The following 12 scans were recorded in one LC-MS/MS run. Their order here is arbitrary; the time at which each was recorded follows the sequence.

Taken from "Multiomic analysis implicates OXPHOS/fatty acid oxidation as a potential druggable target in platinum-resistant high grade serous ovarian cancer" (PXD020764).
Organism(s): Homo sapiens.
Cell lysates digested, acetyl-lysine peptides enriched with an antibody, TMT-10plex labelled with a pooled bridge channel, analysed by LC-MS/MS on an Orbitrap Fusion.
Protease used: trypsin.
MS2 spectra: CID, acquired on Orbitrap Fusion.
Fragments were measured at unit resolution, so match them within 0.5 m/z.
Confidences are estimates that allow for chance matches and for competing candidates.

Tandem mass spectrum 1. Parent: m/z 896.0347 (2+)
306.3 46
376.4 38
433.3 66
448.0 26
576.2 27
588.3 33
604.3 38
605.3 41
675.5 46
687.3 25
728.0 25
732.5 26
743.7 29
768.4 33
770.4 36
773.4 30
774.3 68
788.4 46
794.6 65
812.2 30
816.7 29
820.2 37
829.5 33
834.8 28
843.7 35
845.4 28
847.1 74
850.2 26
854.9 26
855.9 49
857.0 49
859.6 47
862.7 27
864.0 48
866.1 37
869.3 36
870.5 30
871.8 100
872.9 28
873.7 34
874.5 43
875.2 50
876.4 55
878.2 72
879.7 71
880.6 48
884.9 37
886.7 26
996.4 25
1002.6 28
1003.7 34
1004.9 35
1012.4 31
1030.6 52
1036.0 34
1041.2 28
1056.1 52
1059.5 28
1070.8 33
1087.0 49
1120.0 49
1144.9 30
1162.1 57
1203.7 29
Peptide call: [+229.1629]-VC[+57.0215]VSLLGTWIGK[+229.1629]
Chance of being right: 99%
Close rivals: none
Assigned peaks: y2 at 433.3, b5 at 788.4, b4 at 675.5, y1 at 376.4, b5-H2O at 770.4, y7 at 1003.7, b3 at 588.3, y9 at 1203.7, b8 at 1059.5, y4 at 732.5
Retention time: 131.2 min

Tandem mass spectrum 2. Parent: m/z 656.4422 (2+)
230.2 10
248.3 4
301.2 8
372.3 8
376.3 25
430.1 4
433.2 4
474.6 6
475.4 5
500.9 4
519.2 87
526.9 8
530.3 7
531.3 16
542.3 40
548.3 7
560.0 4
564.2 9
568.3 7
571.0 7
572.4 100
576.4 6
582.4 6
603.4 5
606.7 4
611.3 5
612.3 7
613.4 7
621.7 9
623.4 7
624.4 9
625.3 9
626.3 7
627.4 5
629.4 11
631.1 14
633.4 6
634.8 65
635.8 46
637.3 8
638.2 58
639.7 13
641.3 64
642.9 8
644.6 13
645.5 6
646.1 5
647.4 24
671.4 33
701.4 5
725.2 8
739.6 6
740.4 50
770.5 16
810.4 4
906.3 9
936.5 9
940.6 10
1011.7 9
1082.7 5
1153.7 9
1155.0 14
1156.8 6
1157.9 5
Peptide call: [+229.1629]-AAK[+42.0106]VVPVK[+229.1629]
Chance of being right: 99%
Close rivals: none
Assigned peaks: y3 at 572.4, b4 at 641.3, b5 at 740.4, b3 at 542.3, y4 at 671.4, y1 at 376.3, p-H2O 2+ at 647.4, y5 at 770.5, y6 at 940.6, y7 at 1011.7, b4-NH3 at 624.4, b7 at 936.5, b2 at 372.3, b1 at 301.2, b4-H2O at 623.4, a4 at 613.4
Retention time: 56.0 min

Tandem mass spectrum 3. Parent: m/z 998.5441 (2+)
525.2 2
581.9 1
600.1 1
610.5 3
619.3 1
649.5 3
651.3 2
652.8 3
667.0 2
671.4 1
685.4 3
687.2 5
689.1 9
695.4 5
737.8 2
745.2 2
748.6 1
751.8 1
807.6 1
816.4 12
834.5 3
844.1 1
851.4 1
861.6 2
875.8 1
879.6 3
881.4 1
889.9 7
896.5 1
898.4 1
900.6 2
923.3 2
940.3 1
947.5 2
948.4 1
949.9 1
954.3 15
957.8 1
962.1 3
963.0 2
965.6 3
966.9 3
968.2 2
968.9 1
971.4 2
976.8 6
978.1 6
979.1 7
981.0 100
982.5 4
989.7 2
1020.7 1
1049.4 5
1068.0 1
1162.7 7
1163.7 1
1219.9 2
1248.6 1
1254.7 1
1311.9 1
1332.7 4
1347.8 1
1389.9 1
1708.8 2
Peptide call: [+229.1629]-NVNAGGHK[+42.0106]LGLGLEFQA
Chance of being right: 99%
Close rivals: none
Assigned peaks: b16 2+ at 954.3, y8-H2O or b14 2+ at 816.4, b9 at 1162.7, b12 2+ at 695.4, b8 at 1049.4, b11 at 1332.7, y8 at 834.5, b5 at 685.4, b7 at 879.6, b11 2+ at 667.0, y9 at 947.5, p-H2O 2+ at 989.7, b9 isotope at 1163.7, y9 isotope at 948.4
Retention time: 94.4 min

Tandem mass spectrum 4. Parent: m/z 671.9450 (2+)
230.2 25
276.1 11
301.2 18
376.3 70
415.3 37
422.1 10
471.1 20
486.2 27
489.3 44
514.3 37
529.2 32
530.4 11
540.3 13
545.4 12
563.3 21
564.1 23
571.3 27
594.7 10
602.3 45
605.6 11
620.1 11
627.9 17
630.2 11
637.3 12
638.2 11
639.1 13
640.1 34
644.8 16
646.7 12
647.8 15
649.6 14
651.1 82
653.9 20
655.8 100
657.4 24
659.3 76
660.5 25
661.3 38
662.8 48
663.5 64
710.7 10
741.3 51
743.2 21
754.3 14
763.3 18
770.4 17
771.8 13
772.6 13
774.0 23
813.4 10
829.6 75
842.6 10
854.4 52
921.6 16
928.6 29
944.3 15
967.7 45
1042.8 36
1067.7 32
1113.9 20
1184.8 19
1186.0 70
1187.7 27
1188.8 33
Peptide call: [+229.1629]-ANVGK[+42.0106]LLK[+229.1629]
Chance of being right: 99%
Close rivals: none
Assigned peaks: y5 at 829.6, y1 at 376.3, b6 at 854.4, b5 at 741.3, p-H2O 2+ at 662.8, b7 at 967.7, y3 at 602.3, y2 at 489.3, b2 at 415.3, b3 at 514.3, y7 at 1042.8, y6 at 928.6, a3 at 486.2, b4 at 571.3, b1 at 301.2, y4 at 772.6
Retention time: 70.6 min

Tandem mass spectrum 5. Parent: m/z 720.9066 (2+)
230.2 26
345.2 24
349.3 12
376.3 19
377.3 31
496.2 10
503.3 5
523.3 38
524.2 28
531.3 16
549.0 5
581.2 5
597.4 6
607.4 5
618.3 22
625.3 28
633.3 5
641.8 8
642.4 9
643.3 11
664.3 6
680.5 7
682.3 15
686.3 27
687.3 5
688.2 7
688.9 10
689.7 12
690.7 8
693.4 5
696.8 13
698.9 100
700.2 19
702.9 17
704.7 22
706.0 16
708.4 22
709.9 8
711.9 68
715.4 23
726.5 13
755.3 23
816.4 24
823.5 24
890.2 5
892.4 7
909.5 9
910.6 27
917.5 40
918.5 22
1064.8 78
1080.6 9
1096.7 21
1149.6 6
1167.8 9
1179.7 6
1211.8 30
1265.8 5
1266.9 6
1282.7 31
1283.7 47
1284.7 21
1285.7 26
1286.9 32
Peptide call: [+229.1629]-FFTTPSK[+42.0106]SVR
Chance of being right: 99%
Close rivals: none
Assigned peaks: y9 at 1064.8, p-H2O 2+ at 711.9, y8 at 917.5, b1 at 377.3, b3 at 625.3, b6 at 910.6, y7 at 816.4, b5 at 823.5, y6 at 715.4, y8 isotope at 918.5, b4-H2O at 708.4, y5 at 618.3, y4 at 531.3, b4 at 726.5, a1 at 349.3, a2 at 496.2, b7 at 1080.6, b6-H2O at 892.4, b8-H2O at 1149.6, b9 at 1266.9, a3 at 597.4, b3-H2O at 607.4
Retention time: 67.3 min

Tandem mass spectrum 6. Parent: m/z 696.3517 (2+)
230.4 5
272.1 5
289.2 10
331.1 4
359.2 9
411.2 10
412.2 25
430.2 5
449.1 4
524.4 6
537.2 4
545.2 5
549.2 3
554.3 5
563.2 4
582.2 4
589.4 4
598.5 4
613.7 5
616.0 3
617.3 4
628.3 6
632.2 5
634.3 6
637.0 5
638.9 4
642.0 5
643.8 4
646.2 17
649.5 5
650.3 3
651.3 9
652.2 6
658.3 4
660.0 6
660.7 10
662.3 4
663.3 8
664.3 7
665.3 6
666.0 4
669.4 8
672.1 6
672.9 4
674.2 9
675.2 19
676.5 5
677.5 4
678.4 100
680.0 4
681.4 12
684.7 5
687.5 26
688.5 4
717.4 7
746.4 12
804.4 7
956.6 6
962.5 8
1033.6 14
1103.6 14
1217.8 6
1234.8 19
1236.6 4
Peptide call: [+229.1629]-EASEASK[+42.0106]ENR
Chance of being right: 99%
Close rivals: none
Assigned peaks: p-H2O 2+ at 687.5, b2-H2O at 412.2, y5 at 675.2, b4 at 646.2, y9 at 1033.6, b8 at 1103.6, y6 at 746.4, y2 at 289.2, b1 at 359.2, y8 at 962.5, b5 at 717.4, b6 at 804.4, b4-H2O at 628.3, b7-H2O at 956.6, y2-NH3 at 272.1, b2 at 430.2, y5-NH3 at 658.3
Retention time: 15.0 min

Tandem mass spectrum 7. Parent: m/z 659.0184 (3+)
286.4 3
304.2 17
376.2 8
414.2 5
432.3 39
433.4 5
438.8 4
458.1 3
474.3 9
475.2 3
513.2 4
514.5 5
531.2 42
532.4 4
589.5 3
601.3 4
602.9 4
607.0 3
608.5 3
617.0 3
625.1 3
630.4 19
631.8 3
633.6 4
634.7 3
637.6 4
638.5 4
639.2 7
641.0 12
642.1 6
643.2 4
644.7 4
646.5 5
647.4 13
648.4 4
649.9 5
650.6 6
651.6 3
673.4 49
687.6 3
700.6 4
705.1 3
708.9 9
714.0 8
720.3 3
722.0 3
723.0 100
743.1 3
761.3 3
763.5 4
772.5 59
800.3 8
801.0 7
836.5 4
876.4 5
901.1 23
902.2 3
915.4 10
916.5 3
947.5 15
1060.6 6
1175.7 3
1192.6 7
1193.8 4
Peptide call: [+229.1629]-VVDSMDALDK[+42.0106]VVQER
Chance of being right: 99%
Close rivals: none
Assigned peaks: b11 2+ at 723.0, b12 2+ at 772.5, y11 2+ or b10 2+ at 673.4, y4 or b8 2+ at 531.2, y3 at 432.3, b14 2+ at 901.1, y5 or b4 at 630.4, y2 at 304.2, b7 at 947.5, y7 at 915.4, b7 2+ at 474.3, b11-H2O 2+ at 714.0, b8 at 1060.6, b6 at 876.4, y3 isotope at 433.4, b13 2+ at 836.5, b9 at 1175.7, y7 isotope at 916.5
Retention time: 102.1 min

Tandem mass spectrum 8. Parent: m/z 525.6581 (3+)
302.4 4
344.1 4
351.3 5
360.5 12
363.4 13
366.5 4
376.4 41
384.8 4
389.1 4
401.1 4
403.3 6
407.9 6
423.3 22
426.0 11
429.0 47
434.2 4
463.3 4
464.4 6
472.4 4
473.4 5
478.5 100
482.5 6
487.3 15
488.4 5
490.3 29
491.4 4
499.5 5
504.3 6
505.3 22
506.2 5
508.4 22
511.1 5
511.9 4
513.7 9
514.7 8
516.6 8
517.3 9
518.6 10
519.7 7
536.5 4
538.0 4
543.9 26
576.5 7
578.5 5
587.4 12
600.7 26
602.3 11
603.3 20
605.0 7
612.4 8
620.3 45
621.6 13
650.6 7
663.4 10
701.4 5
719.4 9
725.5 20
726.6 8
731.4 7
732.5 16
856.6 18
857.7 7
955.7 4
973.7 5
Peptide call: [+229.1629]-GIVILMVDEK[+229.1629]
Chance of being right: 99%
Close rivals: none
Assigned peaks: b7 2+ at 478.5, b6 2+ at 429.0, y3 at 620.3, y1 at 376.4, b9 2+ at 600.7, y2 at 505.3, b5 at 725.5, y3-NH3 at 603.3, b6 at 856.6, y2-H2O at 487.3, b5 2+ at 363.4, y4 2+ at 360.5, y5 2+ at 426.0, y3-H2O at 602.3, y4 at 719.4, b4 at 612.4, b5 isotope at 726.6, b6 isotope at 857.7, y2 isotope at 506.2, y4-H2O at 701.4, b7 at 955.7
Retention time: 109.9 min

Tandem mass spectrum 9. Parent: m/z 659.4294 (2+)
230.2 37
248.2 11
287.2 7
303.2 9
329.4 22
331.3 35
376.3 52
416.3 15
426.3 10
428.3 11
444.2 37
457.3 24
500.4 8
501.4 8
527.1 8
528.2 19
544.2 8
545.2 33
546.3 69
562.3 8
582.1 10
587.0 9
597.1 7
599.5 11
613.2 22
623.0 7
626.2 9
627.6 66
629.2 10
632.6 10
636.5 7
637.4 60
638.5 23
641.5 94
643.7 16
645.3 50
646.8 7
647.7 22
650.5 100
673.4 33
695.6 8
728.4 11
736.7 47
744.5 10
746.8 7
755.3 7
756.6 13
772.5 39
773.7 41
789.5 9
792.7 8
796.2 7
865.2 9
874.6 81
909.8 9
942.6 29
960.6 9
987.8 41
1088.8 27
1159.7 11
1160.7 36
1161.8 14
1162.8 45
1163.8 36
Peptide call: [+229.1629]-TITQVK[+42.0106]K[+229.1629]
Chance of being right: 99%
Close rivals: none
Assigned peaks: p-H2O 2+ at 650.5, y5 at 874.6, y2 at 546.3, y1 at 376.3, y3 at 645.3, y6 at 987.8, y4 at 773.7, b5 at 772.5, b2 at 444.2, b1 at 331.3, b3 at 545.2, b4 at 673.4, b6 at 942.6, a2 at 416.3, y4-NH3 at 756.6, b2-H2O at 426.3, a5 at 744.5, a1 at 303.2, b3-H2O at 527.1
Retention time: 44.2 min

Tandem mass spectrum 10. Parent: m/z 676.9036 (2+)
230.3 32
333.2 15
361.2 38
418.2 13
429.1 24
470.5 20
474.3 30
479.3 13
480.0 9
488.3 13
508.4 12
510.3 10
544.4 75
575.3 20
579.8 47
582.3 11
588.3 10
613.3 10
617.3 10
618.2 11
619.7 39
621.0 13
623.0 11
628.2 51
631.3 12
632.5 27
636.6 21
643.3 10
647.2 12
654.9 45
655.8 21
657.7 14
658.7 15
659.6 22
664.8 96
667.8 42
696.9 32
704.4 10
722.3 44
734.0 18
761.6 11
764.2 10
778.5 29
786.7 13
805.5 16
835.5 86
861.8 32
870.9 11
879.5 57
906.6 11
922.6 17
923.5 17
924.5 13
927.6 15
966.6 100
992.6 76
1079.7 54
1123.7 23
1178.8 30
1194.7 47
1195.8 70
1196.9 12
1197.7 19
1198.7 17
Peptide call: [+229.1629]-MLTFLMLVR
Chance of being right: 99%
Close rivals: none
Assigned peaks: b6 at 966.6, b5 at 835.5, y8 at 992.6, y7 at 879.5, b7 at 1079.7, b4 at 722.3, p-H2O 2+ at 667.8, b1 at 361.2, b2 at 474.3, b8 at 1178.8, y6 at 778.5, b3 at 575.3, a1 at 333.2, y5 at 631.3, b4-H2O at 704.4
Retention time: 165.0 min

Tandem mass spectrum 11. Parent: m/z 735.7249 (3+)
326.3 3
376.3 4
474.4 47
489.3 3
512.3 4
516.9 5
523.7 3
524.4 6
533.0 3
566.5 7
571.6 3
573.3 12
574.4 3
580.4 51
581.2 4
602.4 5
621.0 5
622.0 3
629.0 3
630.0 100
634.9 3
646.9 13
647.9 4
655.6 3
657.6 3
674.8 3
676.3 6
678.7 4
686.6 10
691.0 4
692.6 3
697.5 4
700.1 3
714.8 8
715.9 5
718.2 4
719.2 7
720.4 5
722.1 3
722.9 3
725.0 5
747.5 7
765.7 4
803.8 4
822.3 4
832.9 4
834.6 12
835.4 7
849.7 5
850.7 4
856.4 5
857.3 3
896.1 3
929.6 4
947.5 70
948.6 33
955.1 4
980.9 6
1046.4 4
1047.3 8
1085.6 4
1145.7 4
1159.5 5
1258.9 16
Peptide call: [+229.1629]-LYK[+42.0106]ASPDLVPMGEWTAR
Chance of being right: 98%
Close rivals: none
Assigned peaks: b9 2+ at 630.0, y8 at 947.5, y10 2+ or b8 2+ at 580.4, y8 2+ at 474.4, y8 isotope at 948.6, b9 at 1258.9, b5 at 834.6, y12 2+ at 686.6, b5 isotope at 835.4, b4 at 747.5, b3 at 676.3, b10 2+ at 678.7
Retention time: 111.9 min

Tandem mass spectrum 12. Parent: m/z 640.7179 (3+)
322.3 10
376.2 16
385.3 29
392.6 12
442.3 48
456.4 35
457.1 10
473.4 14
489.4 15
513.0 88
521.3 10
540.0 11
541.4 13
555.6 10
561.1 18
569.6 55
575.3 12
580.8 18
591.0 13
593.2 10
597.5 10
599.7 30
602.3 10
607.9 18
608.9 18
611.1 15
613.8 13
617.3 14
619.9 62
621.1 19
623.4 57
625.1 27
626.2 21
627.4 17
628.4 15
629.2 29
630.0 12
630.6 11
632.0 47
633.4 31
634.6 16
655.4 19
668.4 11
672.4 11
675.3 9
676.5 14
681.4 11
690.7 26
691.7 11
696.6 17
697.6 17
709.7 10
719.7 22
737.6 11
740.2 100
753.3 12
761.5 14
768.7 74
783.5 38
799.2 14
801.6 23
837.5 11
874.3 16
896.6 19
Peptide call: [+229.1629]-HLFVGQLIQNVGPIR
Chance of being right: 99%
Close rivals: none
Assigned peaks: b11 2+ at 740.2, b7 2+ at 513.0, b12 2+ at 768.7, b8 2+ or y10 2+ at 569.6, y4 at 442.3, y7 or b5 at 783.5, b6 2+ at 456.4, b9 2+ at 633.4, y3 at 385.3, b10 2+ at 690.7, y6 at 655.4, y8 at 896.6, y5 at 541.4
Retention time: 103.1 min